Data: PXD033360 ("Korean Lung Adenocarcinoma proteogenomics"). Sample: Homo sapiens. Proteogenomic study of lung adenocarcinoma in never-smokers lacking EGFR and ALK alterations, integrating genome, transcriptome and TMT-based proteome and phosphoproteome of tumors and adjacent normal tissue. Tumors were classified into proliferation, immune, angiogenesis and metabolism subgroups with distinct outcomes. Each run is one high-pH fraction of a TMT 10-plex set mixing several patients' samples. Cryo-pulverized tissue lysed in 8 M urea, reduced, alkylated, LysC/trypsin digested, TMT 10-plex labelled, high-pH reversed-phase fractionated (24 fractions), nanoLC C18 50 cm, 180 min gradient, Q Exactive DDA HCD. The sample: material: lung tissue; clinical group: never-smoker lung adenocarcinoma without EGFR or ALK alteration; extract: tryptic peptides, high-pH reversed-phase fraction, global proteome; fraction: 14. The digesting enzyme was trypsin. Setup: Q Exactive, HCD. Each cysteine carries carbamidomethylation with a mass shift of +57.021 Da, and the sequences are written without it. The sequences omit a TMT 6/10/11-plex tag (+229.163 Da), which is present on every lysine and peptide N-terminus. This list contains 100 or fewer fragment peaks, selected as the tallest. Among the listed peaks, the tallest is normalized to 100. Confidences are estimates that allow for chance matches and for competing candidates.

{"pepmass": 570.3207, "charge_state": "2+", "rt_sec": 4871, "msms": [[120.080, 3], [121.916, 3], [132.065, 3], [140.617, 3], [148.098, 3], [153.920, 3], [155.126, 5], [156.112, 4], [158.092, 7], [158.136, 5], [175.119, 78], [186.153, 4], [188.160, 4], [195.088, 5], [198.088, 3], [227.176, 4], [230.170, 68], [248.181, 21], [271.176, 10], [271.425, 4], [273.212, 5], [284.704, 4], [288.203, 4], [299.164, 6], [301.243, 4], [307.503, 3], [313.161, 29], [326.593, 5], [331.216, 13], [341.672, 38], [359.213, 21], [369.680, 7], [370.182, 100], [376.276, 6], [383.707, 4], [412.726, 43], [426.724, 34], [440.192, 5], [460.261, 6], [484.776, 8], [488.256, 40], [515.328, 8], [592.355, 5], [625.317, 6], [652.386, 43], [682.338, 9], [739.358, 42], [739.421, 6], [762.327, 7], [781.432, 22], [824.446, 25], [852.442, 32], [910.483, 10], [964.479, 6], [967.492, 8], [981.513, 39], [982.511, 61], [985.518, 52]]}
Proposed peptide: EEHGGLIR (confidence 99%)
Molecular formula: C46[13C]4H83N14[15N]O15 | Calculated monoisotopic mass: 1138.6298 Da | Error: -2.6 ppm | Backbone bonds with an ion: 7 of 7 | Source protein: Splicing factor U2AF 65 kDa subunit (U2AF2, P26368) | Measured neutral mass: 1138.627 Da | Order not fixed by the main ion series: none
Ions assigned: 158.092 [y1-NH3] | 175.119 [y1] | 195.088 [internal HG] | 227.176 [internal LI] | 230.170 [intact tag] | 271.176 [y2-NH3] | 288.203 [y2] | 331.216 [a1] | 341.672 [b4^2+] | 359.213 [b1] | 370.182 [b5^2+] | 426.724 [b6^2+] | 460.261 [a2] | 488.256 [b2] | 515.328 [y5] | 625.317 [b3] | 652.386 [y6] | 682.338 [b4] | 739.358 [b5] | 781.432 [y7] | 824.446 [a6] | 852.442 [b6]